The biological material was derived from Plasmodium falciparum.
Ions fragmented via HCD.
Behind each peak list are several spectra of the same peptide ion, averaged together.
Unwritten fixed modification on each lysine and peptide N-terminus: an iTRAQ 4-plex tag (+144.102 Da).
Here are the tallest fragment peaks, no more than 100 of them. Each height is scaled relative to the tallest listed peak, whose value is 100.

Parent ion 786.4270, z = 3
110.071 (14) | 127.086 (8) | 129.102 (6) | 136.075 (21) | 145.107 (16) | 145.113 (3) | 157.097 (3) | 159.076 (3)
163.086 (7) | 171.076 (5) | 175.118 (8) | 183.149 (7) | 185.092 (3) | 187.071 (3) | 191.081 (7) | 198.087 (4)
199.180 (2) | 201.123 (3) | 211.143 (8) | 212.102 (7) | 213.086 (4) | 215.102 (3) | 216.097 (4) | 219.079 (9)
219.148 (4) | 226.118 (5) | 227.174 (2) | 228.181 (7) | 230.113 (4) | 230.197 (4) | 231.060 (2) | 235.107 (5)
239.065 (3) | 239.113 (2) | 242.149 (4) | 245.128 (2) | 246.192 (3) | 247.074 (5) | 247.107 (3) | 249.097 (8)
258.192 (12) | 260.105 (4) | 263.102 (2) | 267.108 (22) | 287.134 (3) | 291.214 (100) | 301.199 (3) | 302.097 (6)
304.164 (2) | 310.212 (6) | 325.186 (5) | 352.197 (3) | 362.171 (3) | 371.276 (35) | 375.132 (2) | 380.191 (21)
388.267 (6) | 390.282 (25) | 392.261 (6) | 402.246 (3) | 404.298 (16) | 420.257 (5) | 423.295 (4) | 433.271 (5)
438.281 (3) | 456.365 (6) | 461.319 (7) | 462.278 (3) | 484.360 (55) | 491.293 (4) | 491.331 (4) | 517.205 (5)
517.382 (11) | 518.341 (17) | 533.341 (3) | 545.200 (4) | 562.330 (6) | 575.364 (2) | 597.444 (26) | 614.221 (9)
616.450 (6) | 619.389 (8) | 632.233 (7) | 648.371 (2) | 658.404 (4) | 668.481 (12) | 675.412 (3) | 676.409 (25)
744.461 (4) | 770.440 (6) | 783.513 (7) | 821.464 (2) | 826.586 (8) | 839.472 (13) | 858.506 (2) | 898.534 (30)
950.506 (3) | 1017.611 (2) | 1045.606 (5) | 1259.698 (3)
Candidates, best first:
* IIIIADDFVDMQYGTGAVK | very strong
Stretches of unproven order: V9-D10, M11-Q12
Peak identities: 291.214: y1, 390.282: y2, 461.319: y3, 518.341: y4, 619.389: y5, 676.409: y6, 839.472: y7, 258.192: b1, 371.276: b2, 484.360: b3, 597.444: b4, 668.481: b5, 783.513: b6, 898.534: b7, 1045.606: b8, 1259.698: b10, 658.404: y6-H2O, 821.464: y7-H2O, 950.506: y8-NH3, 230.197: a1, 456.365: a3, 1017.611: a8, 159.076: internal GT, 187.071: internal AD, 198.087: internal GTG-H2O, 199.180: internal II-CO, 212.102: internal TGA-H2O, 215.102: internal VD, 216.097: internal GTG, 219.079: internal DM-CO, 227.174: internal II, 230.113: internal TGA, 231.060: internal DD, 235.107: internal DF-CO, 247.074: internal DM, 260.105: internal MQ, 263.102: internal DF, 287.134: internal GTGA, 302.097: internal ADD, 362.171: internal DFV, 375.132: internal DMQ, 136.075: Y immonium, 145.107: whole tag